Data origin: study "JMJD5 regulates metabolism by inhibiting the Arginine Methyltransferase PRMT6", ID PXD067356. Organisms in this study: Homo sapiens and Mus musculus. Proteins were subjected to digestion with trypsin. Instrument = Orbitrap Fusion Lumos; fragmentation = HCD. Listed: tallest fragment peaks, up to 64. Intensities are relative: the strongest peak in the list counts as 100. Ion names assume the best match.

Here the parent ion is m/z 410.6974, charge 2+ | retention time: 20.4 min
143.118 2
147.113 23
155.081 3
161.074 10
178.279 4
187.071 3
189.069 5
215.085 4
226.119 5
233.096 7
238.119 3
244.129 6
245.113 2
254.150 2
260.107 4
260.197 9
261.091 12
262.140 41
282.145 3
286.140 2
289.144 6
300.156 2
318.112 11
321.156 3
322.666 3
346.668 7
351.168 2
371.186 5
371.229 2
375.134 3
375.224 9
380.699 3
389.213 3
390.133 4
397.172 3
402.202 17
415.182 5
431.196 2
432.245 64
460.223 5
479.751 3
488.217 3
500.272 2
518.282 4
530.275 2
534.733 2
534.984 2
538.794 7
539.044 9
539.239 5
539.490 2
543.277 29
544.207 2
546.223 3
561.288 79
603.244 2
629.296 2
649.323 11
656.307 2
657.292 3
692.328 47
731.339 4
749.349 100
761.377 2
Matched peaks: 147.113 is y1, 161.074 is int(GM-CO), 187.071 is int(EG), 189.069 is int(GM), 233.096 is int(ME-CO), 244.129 is y2-H2O, 245.113 is y2-NH3, 260.107 is b3, 261.091 is int(ME), 262.140 is y2, 282.145 is int(EGL-H2O), 286.140 is int(GLD), 300.156 is int(EGL), 318.112 is int(GME), 346.668 is y6^2, 375.134 is int(GMEG), 375.224 is y3, 415.182 is int(EGLD), 431.196 is int(MEGL), 432.245 is y4, 543.277 is y5-H2O, 561.288 is y5, 692.328 is y6, 731.339 is y7-H2O, 749.349 is y7
Best match: AGMEGLDK
Match confidence: 99%
Modifications: none | Calculated monoisotopic mass: 819.3797 Da | Error: +0.7 ppm | Explained intensity: 75% | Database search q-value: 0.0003 | Observed mass: 819.380 Da